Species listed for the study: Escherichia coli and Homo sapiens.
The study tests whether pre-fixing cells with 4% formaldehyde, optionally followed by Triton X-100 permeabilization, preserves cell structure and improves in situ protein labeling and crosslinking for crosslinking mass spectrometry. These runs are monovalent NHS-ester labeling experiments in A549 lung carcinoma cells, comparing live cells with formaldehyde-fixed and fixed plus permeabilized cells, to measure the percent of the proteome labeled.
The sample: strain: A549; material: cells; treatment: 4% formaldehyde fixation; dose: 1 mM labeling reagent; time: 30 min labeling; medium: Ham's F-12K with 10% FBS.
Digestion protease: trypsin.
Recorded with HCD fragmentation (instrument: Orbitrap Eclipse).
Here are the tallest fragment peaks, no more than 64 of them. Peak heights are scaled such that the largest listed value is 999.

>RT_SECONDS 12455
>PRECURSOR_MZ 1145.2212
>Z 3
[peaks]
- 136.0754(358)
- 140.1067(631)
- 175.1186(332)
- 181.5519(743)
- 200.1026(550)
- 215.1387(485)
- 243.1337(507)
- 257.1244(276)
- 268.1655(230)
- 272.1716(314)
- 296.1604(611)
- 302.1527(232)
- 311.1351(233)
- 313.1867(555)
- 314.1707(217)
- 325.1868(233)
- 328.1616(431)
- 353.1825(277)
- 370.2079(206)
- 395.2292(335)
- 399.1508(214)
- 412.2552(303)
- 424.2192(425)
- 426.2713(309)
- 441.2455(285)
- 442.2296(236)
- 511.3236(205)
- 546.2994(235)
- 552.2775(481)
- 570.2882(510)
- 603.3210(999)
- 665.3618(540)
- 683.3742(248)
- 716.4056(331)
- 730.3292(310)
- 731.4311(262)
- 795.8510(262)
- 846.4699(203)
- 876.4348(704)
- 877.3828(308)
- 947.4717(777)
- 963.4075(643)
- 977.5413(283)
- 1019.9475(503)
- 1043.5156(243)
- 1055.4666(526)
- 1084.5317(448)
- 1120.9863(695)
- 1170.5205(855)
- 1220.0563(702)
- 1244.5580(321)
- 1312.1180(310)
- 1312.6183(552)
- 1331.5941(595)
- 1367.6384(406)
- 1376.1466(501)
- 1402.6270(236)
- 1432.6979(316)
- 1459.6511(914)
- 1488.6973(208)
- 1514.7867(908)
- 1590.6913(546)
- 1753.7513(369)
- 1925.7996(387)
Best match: ELAQQIQK[Propionyl]VVMALGDYMGASC[Carbamidomethyl]HAC[Carbamidomethyl]IGGTNVR
Match confidence: strong, 90%
Alternative assignments: none close
Calculated mass: 3432.6411 Da
Mass error: +0.2 ppm
Share of listed intensity explained: 82%
Bonds covered: 25 of 30
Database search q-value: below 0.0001
Protein match: Eukaryotic initiation factor 4A-I (EIF4A1, P60842)
Protein positions: 111-141
Measured neutral mass: 3432.642 Da
Residues the ladder does not order: E1-L2, G14-D15, G27-V30
Fragment assignments: 603.3210 is y6; 1459.6511 is y14; 1170.5205 is y22^2; 947.4717 is y9; 876.4348 is y8; 1220.0563 is y23^2; 1120.9863 is y21^2; 963.4075 is y18^2; 296.1604 is b3-18; 1331.5941 is y12; 313.1867 is internal QK[Propionyl]; 1312.6183 is y24^2 13C; 200.1026 is internal AQ; 1590.6913 is y15; 665.3618 is b6-18; 1055.4666 is y20^2; 570.2882 is b5; 243.1337 is b2; 1019.9475 is y19^2; 1376.1466 is y25^2; 215.1387 is a2; 552.2775 is b5-18; 1084.5317 is y10; 328.1616 is internal AQQ; 424.2192 is b4-18; 1367.6384 is y25-17^2; 1925.7996 is y18; 1753.7513 is y16; 136.0754 is Y immonium; 175.1186 is y1; 716.4056 is y7; 1244.5580 is y11; 1432.6979 is y26^2; 730.3292 is y14^2; 1312.1180 is y24^2; 426.2713 is internal IQK[Propionyl]; 877.3828 is y16^2; 412.2552 is internal QK[Propionyl]V; 441.2455 is internal LAQQ; 977.5413 is b8-18; 257.1244 is internal QQ; 795.8510 is y15^2; 683.3742 is b6; 1043.5156 is b19-17^2; 1402.6270 is y13; 442.2296 is b4; 546.2994 is y5; 302.1527 is internal VMA; 314.1707 is b3; 370.2079 is internal QQI; 511.3236 is internal QK[Propionyl]VV